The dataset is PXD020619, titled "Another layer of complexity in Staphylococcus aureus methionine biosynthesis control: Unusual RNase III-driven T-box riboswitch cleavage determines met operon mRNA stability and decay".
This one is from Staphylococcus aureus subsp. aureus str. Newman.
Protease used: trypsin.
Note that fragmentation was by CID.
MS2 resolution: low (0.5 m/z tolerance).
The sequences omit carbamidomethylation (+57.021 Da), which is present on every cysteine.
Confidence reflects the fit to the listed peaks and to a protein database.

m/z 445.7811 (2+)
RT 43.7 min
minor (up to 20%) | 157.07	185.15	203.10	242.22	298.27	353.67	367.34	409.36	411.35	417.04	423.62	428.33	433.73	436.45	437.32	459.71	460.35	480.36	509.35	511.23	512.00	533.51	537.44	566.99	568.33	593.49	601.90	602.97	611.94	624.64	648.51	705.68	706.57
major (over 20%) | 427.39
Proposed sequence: AIILPNNK[Label:13C(6)15N(2)] (prob. 50%) / something else (prob. 50%)
Observed mass: 889.548 Da
Ion assignments: {"480.36": "y4", "593.49": "y5", "706.57": "y6"}